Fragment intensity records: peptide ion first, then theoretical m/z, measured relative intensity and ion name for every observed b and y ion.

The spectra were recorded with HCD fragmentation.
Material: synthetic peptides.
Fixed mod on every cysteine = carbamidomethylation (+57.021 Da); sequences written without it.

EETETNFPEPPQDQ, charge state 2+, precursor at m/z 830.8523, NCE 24
147.076 (8)(y1) 259.092 (1)(b2) 262.103 (11)(y2) 360.140 (2)(b3) 487.215 (7)(y4) 489.183 (2)(b4) 584.267 (100)(y5) 590.230 (2)(b5) 704.273 (5)(b6) 810.363 (34)(y7)
851.342 (20)(b7) 957.431 (16)(y8) 1071.474 (2)(y9) 1077.437 (11)(b9) 1172.522 (2)(y10) 1399.601 (1)(b12)

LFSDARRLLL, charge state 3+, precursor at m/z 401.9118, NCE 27
261.160 (2)(b2) 371.258 (29)(y6^2) 428.772 (1)(y7^2) 472.288 (48)(y8^2) 480.275 (1)(b8^2) 536.817 (4)(b9^2) 545.822 (100)(y9^2)

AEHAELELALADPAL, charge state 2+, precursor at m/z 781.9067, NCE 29
132.102 (2)(y1) 203.139 (6)(y2) 300.192 (100)(y3) 338.146 (5)(b3) 409.183 (5)(b4) 415.219 (18)(y4) 447.222 (4)(b8^2) 482.740 (11)(b9^2) 486.256 (2)(y5) 538.226 (11)(b5)
539.282 (7)(b10^2) 574.801 (3)(b11^2) 599.340 (3)(y6) 632.314 (3)(b12^2) 651.310 (13)(b6) 670.377 (2)(y7) 680.841 (4)(b13^2) 780.352 (25)(b7) 893.436 (26)(b8) 964.473 (49)(b9)
1077.557 (20)(b10) 1148.595 (14)(b11) 1263.622 (28)(b12)